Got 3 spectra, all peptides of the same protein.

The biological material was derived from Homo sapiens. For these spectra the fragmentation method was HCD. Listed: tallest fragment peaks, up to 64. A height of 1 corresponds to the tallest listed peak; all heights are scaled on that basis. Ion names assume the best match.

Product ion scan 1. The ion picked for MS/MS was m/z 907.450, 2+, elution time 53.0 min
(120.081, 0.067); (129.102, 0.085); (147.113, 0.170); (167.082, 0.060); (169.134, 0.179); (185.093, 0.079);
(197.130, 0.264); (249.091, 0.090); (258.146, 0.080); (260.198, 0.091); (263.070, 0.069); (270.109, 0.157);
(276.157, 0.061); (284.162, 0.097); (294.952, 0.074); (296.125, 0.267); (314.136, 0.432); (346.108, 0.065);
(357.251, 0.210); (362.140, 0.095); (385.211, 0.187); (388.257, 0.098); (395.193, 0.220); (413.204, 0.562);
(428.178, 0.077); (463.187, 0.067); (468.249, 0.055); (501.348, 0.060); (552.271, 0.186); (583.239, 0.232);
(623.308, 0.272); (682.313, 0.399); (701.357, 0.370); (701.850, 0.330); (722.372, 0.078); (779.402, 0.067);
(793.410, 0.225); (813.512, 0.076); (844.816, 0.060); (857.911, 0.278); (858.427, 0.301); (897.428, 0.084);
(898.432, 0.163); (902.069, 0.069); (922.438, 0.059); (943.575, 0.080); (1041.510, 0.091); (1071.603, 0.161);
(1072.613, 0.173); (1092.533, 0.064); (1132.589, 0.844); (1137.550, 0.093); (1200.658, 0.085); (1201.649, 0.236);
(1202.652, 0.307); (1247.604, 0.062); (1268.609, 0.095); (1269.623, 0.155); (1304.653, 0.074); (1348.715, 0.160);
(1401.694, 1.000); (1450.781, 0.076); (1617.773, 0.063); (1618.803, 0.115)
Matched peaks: y1 +K (147.113) | y2 +E (276.157) | y4 +FE (552.271) | y5 +A (623.308) | y6 +V (722.372) | y7 +A (793.410) | y8 +E (922.438) | y10 +PL (1132.589) | y11 +D (1247.604) | y12 +G (1304.653) | y13 +P (1401.694) | y13^2 (701.357) | y15 +SE (1617.773) | y16^2 +P (857.911) | b2 +VP (197.130) | b3 +S (284.162) | b4 +E (413.204) | b7 +PGD (682.313) | b11 (1092.533) | y1-18 (129.102) | y2-18 (258.146) | b4-18 (395.193) | a2 (169.134) | a4 (385.211) | precursor-18^2 (898.432) | internal-PS-18 (167.082) | internal-PS (185.093) | internal-PGD (270.109) | internal-PSE-18 (296.125) | internal-PSE (314.136) | internal-PSEPGD (583.239) | immonium F (120.081)
Interpretation: VPSEPGDPLEAVAFEEK (prob. 99%)

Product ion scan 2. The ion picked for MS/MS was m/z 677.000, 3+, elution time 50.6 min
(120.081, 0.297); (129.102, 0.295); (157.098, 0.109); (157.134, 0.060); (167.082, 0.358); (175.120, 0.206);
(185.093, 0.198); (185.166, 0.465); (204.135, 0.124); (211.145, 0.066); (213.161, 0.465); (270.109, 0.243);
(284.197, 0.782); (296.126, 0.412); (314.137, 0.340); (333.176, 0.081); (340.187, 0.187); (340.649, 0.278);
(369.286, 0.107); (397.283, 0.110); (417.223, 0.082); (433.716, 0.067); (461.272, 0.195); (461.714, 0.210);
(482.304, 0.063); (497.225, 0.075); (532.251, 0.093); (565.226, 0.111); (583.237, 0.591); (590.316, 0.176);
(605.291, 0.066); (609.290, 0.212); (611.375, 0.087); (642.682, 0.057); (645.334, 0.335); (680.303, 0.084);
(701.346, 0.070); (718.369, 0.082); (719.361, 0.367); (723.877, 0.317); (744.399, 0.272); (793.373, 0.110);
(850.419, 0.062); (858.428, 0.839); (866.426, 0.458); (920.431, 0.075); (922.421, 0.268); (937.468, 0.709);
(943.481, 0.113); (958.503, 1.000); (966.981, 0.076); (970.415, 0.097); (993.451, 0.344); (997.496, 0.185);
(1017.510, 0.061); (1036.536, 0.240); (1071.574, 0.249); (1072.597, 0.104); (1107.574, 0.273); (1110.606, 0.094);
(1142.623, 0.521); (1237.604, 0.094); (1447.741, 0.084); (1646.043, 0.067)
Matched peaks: y2 +GK (204.135) | y3 +E (333.176) | y4 +K (461.272) | y5 +E (590.316) | y6 +E (719.361) | y7 +F (866.426) | y7^2 (433.716) | y8 +A (937.468) | y9 +V (1036.536) | y10 +A (1107.574) | y13^2 +PLE (723.877) | y16^2 +PGD (858.428) | b2 +PS (185.093) | b3 +E (314.137) | b6 +PGD (583.237) | b8 +PL (793.373) | b9 +E (922.421) | b10 +A (993.451) | y1-18 (129.102) | y6-18 (701.346) | y8-17 (920.431) | b2-18 (167.082) | b3-18 (296.126) | b6-18 (565.226) | a2 (157.098) | internal-PL (211.145) | internal-PGD (270.109) | internal-PLE (340.187) | internal-PGDPLE (609.290) | immonium F (120.081)
Interpretation: PSEPGDPLEAVAFEEKEGK (prob. 99%)

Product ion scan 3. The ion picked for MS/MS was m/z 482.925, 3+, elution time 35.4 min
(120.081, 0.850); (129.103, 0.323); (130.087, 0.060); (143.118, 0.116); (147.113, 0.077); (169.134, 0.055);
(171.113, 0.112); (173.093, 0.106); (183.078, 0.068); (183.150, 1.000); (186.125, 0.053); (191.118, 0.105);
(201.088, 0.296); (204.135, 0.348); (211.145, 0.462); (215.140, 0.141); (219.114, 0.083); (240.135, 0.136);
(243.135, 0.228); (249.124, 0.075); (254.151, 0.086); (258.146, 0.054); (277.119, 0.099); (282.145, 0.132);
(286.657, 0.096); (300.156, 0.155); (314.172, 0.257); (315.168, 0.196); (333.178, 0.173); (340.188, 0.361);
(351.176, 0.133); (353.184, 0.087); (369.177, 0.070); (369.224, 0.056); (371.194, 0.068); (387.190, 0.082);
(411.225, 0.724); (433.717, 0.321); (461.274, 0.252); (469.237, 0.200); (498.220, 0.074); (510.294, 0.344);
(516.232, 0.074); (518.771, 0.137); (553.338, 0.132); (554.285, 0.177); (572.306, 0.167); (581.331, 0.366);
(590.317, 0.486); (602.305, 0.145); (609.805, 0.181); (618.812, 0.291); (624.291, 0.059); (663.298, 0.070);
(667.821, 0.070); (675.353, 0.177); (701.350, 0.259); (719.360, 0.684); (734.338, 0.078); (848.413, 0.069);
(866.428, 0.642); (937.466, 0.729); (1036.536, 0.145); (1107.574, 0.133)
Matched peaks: y1 +K (147.113) | y2 +G (204.135) | y3 +E (333.178) | y4 +K (461.274) | y5 +E (590.317) | y6 +E (719.360) | y7 +F (866.428) | y7^2 (433.717) | y8 +A (937.466) | y8^2 (469.237) | y9 +V (1036.536) | y9^2 (518.771) | y10 +A (1107.574) | y10^2 (554.285) | y11^2 +E (618.812) | y12^2 +L (675.353) | b2 +PL (211.145) | b3 +E (340.188) | b4 +A (411.225) | b5 +V (510.294) | b6 +A (581.331) | y1-18 (129.103) | y1-17 (130.087) | y2-18 (186.125) | y3-18 (315.168) | y5-18 (572.306) | y5-18^2 (286.657) | y6-18 (701.350) | y6-18^2 (351.176) | y7-18 (848.413) | y11-18^2 (609.805) | a2 (183.150) | a6 (553.338) | internal-AV-28 (143.118) | internal-AV (171.113) | internal-EA-28 (173.093) | internal-EA-18 (183.078) | internal-AF-28 (191.118) | internal-EA (201.088) | internal-LE-28 (215.140) | internal-AF (219.114) | internal-EK-18 (240.135) | internal-LE (243.135) | internal-FE-28 (249.124) | internal-EK (258.146) | internal-FE (277.119) | internal-EAV-18 (282.145) | internal-EAV (300.156) | internal-LEA (314.172) | internal-EEK-18 (369.177) | internal-EAVA (371.194) | internal-EEK (387.190) | internal-EEKE (516.232) | immonium F (120.081)
Interpretation: PLEAVAFEEKEGK (prob. 99%)

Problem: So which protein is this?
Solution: Tyrosine 3-monooxygenase (TH, P07101).

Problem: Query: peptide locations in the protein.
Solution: VPSEPGDPLEAVAFEEK (91-107), PSEPGDPLEAVAFEEKEGK (92-110), PLEAVAFEEKEGK (98-110).

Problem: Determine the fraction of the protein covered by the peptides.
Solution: 4% of the sequence (20 out of 528 residues).